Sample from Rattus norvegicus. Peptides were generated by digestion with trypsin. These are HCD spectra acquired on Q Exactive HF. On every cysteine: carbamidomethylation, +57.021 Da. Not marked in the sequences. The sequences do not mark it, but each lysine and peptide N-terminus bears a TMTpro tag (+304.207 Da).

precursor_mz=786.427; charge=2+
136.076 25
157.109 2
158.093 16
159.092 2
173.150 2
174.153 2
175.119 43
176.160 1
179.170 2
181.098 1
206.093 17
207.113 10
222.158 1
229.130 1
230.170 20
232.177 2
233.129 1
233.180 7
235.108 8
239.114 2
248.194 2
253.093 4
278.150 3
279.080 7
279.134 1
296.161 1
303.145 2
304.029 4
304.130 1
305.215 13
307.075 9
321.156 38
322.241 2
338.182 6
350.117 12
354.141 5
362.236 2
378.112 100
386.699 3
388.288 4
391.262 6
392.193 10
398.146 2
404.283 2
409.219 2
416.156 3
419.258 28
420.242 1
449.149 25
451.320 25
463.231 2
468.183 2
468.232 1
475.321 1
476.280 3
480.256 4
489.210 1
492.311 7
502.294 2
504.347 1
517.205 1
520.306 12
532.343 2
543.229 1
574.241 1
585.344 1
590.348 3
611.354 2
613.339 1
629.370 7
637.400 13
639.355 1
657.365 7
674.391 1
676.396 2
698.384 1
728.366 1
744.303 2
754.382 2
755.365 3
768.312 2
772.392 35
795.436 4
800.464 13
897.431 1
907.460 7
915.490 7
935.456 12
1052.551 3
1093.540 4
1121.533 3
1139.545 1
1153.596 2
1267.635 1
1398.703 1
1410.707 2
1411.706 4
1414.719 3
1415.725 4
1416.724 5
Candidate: NTHDYWK
Chance of being right: 0.99
Modifications: only the fixed ones
Molecular formula: C60[13C]14H108N14[15N]4O19
Intensity explained: 37%
Bonds covered: 6 of 6
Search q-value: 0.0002
Taxon: Rattus norvegicus
Observed mass: 1570.839 Da
Annotation:
mz,ion
451.320,y1
637.400,y2
800.464,y3
915.490,y4
1052.551,y5
1153.596,y6
419.258,b1
520.306,b2
657.365,b3
772.392,b4
386.699,b4++
935.456,b5
468.232,b5++
1121.533,b6
502.294,b2-H2O
639.355,b3-H2O
754.382,b4-H2O
755.365,b4-NH3
391.262,a1
492.311,a2
629.370,a3
907.460,a5
1093.540,a6
354.141,THD internal
416.156,HDY internal
517.205,THDY internal
136.076,Y immonium
159.092,W immonium
305.215,cleaved tag